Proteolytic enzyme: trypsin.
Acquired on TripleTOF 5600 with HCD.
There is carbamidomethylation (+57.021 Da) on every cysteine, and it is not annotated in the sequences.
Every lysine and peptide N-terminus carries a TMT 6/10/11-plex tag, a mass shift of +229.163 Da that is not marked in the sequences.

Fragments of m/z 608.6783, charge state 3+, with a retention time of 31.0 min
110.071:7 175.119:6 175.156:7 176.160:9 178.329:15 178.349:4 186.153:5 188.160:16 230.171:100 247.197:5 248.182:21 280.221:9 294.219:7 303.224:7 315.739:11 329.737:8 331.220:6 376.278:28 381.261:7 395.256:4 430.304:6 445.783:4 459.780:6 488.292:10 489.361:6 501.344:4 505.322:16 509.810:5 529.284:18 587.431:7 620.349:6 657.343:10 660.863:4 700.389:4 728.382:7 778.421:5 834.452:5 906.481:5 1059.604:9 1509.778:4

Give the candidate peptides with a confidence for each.
KAMEGAGTDEK
Reliability: firm

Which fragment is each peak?
m/z 376.278: y1
m/z 505.322: y2
m/z 620.349: y3
m/z 778.421: y5
m/z 906.481: y7
m/z 587.431: b1
m/z 294.219: b1 2+
m/z 329.737: b2 2+
m/z 395.256: b3 2+
m/z 459.780: b4 2+
m/z 488.292: b5 2+
m/z 230.171: cleaved tag

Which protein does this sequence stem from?
Annexin A6 (ANXA6, P08133), residues 446 to 456.

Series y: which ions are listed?
y1, y2, y3, y5 and y7.

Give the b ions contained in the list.
b1, b2, b3, b4 and b5.